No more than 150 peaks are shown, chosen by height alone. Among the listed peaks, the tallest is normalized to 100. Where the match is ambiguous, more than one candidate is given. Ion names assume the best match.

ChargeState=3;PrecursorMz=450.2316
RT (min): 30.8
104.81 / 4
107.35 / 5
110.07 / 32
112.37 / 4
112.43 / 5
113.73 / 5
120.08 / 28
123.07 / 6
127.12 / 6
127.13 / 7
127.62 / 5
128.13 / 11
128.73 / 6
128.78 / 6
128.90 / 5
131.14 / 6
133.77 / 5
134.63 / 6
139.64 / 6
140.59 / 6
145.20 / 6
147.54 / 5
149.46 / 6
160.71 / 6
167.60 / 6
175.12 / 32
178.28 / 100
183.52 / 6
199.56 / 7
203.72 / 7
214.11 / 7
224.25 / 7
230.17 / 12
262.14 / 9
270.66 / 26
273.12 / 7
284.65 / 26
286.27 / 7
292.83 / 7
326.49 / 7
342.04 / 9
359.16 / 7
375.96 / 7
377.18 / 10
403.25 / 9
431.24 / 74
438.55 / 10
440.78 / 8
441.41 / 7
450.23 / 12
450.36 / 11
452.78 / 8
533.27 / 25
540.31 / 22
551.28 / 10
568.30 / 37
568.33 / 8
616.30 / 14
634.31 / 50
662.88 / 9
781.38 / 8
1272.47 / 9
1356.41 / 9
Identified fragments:
mz,ion
175.12,y1+
377.18,y3+
533.27,y5+
634.31,y6+
781.38,y7+
431.24,b2+
568.30,b3+
284.65,b3++
273.12,y2-NH3+
359.16,y3-H2O+
616.30,y6-H2O+
551.28,b3-NH3+
403.25,a2+
540.31,a3+
450.23,prec+++
110.07,H immonium
120.08,F immonium
230.17,tag ion
127.12,reporter ion
127.13,reporter ion
128.13,reporter ion
131.14,reporter ion
Suggested sequence: [+229.1629]-SNHFTGVSDR
Confidence: confident
Other candidates: nothing close
PTMs: a TMT 6/10/11-plex tag on the N-terminus | Monoisotopic mass: 1347.6734 Da | Precursor error: -0.3 ppm | Explained intensity: 53% | Bond coverage: 6 of 9 | Specificity: one end was not made by the enzyme

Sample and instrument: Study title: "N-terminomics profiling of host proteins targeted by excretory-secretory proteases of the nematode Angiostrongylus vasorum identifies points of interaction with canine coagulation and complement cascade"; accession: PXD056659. The study's record names Canis lupus familiaris and Angiostrongylus vasorum. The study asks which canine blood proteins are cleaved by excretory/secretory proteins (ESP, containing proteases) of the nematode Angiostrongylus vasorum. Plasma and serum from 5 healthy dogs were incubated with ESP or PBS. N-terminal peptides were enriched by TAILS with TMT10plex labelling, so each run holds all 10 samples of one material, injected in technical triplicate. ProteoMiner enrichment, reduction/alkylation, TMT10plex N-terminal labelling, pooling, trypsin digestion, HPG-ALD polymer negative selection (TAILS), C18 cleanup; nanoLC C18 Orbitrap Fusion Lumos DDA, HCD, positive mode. Sample conditions: material: serum; health: healthy; tmt channels: Angiostrongylus vasorum ESP-treated and PBS control, 5 dogs each; extract: post-polymer N-terminal peptides (TAILS). Digestion enzyme: trypsin. Acquisition: HCD on Orbitrap Fusion Lumos.